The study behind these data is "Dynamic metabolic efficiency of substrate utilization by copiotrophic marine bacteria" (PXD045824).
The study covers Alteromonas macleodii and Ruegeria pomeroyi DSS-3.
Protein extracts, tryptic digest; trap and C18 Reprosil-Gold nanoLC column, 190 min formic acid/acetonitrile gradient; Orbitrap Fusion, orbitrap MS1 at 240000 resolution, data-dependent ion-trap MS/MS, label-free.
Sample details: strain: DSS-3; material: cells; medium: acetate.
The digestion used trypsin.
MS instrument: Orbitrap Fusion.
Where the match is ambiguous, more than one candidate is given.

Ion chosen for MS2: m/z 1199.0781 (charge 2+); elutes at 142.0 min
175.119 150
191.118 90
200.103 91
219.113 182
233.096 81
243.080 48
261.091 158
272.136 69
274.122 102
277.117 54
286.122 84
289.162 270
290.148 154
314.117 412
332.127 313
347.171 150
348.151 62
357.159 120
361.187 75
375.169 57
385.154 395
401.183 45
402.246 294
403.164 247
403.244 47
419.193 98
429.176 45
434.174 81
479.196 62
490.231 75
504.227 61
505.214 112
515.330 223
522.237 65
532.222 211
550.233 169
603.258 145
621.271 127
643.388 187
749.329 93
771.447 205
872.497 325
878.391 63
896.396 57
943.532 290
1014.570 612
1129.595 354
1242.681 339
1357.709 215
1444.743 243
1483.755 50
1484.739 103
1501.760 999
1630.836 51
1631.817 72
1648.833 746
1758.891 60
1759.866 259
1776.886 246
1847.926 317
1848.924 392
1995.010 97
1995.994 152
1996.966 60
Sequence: EMAAFAQFGSDLDAATQQLLNR
Match probability: 99%
Mods: none
Formula: C103H161N29O35S
Calculated monoisotopic mass: 2396.1431 Da
Mass error: -0.6 ppm
Intensity explained: 90%
Cleavages seen: 20 of 21
Measured neutral mass: 2396.142 Da
Explained peaks:
175.119 150 y1
191.118 90 int. AF-CO
200.103 91 int. AQ
219.113 182 int. AF
233.096 81 a2
243.080 48 b2-H2O
261.091 158 b2
272.136 69 y2-NH3
274.122 102 int. MAA
277.117 54 ?
286.122 84 ?
289.162 270 y2
290.148 154 int. AAF
314.117 412 b3-H2O
332.127 313 b3
347.171 150 int. FAQ
348.151 62 ?
357.159 120 ?
361.187 75 int. AAFA
375.169 57 a4
385.154 395 b4-H2O
401.183 45 ?
402.246 294 y3
403.164 247 b4
403.244 47 ?
419.193 98 ?
429.176 45 ?
434.174 81 ?
479.196 62 ?
490.231 75 ?
504.227 61 ?
505.214 112 ?
515.330 223 y4
522.237 65 a5
532.222 211 b5-H2O
550.233 169 b5
603.258 145 b6-H2O
621.271 127 b6
643.388 187 y5
749.329 93 b7
771.447 205 y6
872.497 325 y7
878.391 63 b8-H2O
896.396 57 b8
943.532 290 y8
1014.570 612 y9
1129.595 354 y10
1242.681 339 y11
1357.709 215 y12
1444.743 243 y13
1483.755 50 y14-H2O
1484.739 103 y14-NH3
1501.760 999 y14
1630.836 51 ?
1631.817 72 y15-NH3
1648.833 746 y15
1758.891 60 y16-H2O
1759.866 259 y16-NH3
1776.886 246 y16
1847.926 317 y17
1848.924 392 y17 M+1
1995.010 97 y18
1995.994 152 ?
1996.966 60 ?